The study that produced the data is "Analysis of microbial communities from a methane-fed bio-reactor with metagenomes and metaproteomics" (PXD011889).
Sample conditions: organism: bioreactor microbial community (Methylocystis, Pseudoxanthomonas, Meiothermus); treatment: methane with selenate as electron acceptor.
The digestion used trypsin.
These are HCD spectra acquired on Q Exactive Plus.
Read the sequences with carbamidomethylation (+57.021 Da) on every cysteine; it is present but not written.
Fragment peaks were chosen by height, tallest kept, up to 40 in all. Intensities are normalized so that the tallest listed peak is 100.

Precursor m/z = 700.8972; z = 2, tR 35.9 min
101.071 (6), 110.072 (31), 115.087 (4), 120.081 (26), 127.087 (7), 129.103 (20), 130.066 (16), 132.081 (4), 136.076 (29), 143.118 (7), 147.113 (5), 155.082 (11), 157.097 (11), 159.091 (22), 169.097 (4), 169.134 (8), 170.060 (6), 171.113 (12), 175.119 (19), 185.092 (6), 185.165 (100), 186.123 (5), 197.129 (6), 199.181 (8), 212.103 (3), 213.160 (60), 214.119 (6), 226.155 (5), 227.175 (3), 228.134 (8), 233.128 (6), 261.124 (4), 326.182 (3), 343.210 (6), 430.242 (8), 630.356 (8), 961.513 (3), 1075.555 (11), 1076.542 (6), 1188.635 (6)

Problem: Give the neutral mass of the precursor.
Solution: Applying (m/z − 1.00728) × 2 yields 1399.780 Da.

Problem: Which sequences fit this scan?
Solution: VIIGGPYASLSPAR
Assignment confidence: near certain, 99%

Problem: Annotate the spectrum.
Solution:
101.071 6 none
110.072 31 none
115.087 4 none
120.081 26 none
127.087 7 internal GP-28
129.103 20 none
130.066 16 none
132.081 4 none
136.076 29 imm(Y)
143.118 7 internal IG-28
147.113 5 none
155.082 11 internal GP
157.097 11 internal SP-28
159.091 22 none
169.097 4 internal PA
169.134 8 none
170.060 6 none
171.113 12 internal IG
175.119 19 y1
185.092 6 internal SP
185.165 100 a2
186.123 5 none
197.129 6 none
199.181 8 internal II-28
212.103 3 internal GGP
213.160 60 b2
214.119 6 none
226.155 5 none
227.175 3 internal II
228.134 8 internal IGG
233.128 6 internal PY-28
261.124 4 internal PY
326.182 3 y3-17
343.210 6 y3
430.242 8 y4
630.356 8 y6
961.513 3 y9
1075.555 11 y11
1076.542 6 none
1188.635 6 y12

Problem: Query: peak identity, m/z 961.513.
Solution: Ion y9 is the peak at m/z 961.513: the last 9 residues (PYASLSPAR), charge 1+.